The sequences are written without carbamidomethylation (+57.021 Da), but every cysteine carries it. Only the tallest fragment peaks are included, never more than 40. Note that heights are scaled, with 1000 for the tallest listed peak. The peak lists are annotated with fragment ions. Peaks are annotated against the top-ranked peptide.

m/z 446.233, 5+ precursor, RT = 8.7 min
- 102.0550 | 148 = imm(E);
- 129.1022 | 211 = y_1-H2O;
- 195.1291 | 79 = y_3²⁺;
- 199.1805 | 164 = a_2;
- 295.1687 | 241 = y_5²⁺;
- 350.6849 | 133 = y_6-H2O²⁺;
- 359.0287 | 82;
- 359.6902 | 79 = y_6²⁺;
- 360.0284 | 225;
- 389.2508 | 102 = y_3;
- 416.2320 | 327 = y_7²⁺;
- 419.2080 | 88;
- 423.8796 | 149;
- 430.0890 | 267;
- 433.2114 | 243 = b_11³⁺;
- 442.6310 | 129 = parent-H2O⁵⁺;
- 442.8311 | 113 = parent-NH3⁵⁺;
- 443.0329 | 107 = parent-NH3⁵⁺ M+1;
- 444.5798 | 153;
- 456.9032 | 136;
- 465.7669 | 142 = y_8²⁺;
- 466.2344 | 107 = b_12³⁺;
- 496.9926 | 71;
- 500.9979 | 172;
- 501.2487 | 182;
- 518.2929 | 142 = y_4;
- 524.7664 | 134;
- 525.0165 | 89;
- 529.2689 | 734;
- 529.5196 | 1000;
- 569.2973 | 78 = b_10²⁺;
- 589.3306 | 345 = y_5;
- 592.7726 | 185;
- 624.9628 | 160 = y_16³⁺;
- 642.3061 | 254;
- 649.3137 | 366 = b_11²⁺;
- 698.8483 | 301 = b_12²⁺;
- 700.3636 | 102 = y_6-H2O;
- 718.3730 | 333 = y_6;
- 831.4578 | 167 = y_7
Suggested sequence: ILKSHGKDEECVLEAENKK
Assignment confidence: 90%
Competing matches: nothing close
Mods: only the fixed ones
Chemical formula: C94H159N27O33S
Theoretical neutral mass: 2226.1314 Da
Share of listed intensity explained: 52%
Protein match: B-cell receptor-associated protein 29 (BCAP29, Q9UHQ4)
Residues: 161-179
Species: Homo sapiens
Neutral mass: 2226.129 Da
Residues the ladder does not order: I1-K3, S4-E10, N17-K19

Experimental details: The sample under study is from Homo sapiens. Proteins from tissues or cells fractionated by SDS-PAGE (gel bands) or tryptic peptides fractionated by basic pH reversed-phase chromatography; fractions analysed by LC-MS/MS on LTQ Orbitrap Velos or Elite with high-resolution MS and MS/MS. The sample: clinical group: histologically normal; time: fetal; material: ovary; extract: basic reversed-phase peptide fractionation; method: basic reversed-phase fractionation, LTQ Orbitrap Velos; fraction: 13. Enzymatic digestion was performed using trypsin. Precursors were fragmented using HCD.